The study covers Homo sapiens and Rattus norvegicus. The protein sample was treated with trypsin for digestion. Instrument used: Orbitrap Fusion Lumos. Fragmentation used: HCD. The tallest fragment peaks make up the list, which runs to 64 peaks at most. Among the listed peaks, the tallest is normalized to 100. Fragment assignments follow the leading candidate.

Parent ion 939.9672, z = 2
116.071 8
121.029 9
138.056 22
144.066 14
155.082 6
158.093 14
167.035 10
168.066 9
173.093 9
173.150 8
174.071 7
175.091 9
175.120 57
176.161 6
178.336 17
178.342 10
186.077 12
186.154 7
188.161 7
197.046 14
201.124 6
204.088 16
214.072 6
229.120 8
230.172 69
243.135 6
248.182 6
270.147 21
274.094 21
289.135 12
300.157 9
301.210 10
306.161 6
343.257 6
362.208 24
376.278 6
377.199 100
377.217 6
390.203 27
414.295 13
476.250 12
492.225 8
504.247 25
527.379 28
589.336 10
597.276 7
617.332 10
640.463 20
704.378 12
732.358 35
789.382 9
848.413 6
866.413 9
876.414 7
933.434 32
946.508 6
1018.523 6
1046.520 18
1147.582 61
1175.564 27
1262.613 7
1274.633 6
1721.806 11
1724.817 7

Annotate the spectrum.
y1-NH3 = 158.093 | y1 = 175.120 | int LD-CO = 201.124 | int LD = 229.120 | cleaved tag = 230.172 | int LE = 243.135 | y2-NH3 = 289.135 | int GLE = 300.157 | y2 = 306.161 | a1 = 362.208 | y3 = 377.199 | b1 = 390.203 | a2 = 476.250 | y4 = 492.225 | b2 = 504.247 | a3 = 589.336 | b3 = 617.332 | y6 = 704.378 | b4 = 732.358 | b5 = 789.382 | a6 = 848.413 | b6 = 876.414 | b7 = 933.434 | y8 = 946.508 | a8 = 1018.523 | b8 = 1046.520 | y11 = 1147.582 | b9 = 1175.564 | y12 = 1262.613 | b10 = 1274.633

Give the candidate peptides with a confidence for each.
[TMT6plex]-C[Carbamidomethyl]NLDGSGLEVIDAMR [very high, 99%]

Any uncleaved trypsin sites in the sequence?
Count: 0.